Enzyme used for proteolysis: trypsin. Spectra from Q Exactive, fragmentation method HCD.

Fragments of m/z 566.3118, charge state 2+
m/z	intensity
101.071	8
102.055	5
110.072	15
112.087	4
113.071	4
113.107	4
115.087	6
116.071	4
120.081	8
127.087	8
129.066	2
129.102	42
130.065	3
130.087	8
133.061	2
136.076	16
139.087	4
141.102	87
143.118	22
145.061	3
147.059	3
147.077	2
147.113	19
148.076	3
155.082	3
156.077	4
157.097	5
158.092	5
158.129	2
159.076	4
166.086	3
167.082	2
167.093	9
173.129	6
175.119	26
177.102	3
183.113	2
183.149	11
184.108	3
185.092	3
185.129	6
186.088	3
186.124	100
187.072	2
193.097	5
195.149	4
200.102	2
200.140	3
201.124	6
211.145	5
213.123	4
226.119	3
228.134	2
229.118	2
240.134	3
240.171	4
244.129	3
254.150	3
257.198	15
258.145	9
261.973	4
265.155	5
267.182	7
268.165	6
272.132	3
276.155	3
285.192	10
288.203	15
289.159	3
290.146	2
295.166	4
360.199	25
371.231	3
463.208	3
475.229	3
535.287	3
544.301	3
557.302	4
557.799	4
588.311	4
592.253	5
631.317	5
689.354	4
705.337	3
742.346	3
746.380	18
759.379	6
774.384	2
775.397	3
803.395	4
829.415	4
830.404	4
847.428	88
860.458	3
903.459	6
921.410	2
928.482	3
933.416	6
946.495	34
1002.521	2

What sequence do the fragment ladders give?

Precursor record: m/z 566.3118 | charge 2+ | neutral mass 1130.609 Da.

y series, read from the C-terminus, starting from water plus a proton (19.018):
y1 175.119: +156.101 = R
y2 289.159: +114.040 = N
y3 360.199: +71.040 = A
y4 475.229: +115.030 = D
y5 588.311: +113.082 = L/I
y6 689.354: +101.043 = T
y7 746.380: +57.026 = G
y8 847.428: +101.048 = T
y9 946.495: +99.067 = V
Step from the final y ion to the whole peptide (MH+): 185.12 = K with the terminal +57.02

The b series goes from the N-terminus, and its starting value is a proton (1.007):
b1 186.124: +185.117 = K with the terminal +57.02
b2 285.192: +99.068 = V

Peptide: (cam)-KVTGTLDANR | calculated mass: 1130.604 Da. These steps cannot tell L from I.

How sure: 85%
Ions assigned: 186.124 b(1); 847.428 y(8); 946.495 y(9); 175.119 y(1); 360.199 y(3); 746.380 y(7); 257.198 a(2); 285.192 b(2); 258.145 int VTG; 267.182 b(2)-18; 268.165 b(2)-17; 201.124 int VT; 173.129 int VT-28; 158.092 y(1)-17; 829.415 y(8)-18; 159.076 int TG; 557.799 precursor-17^2+; 689.354 y(6); 588.311 y(5); 112.087 imm. R-17; 557.302 precursor-18^2+; 830.404 y(8)-17; 240.134 int VTG-18; 186.088 int AN; 289.159 y(2); 928.482 y(9)-18; 475.229 y(4); 229.118 int LD; 187.072 int DA; 183.113 int VT-18; 158.129 a(1)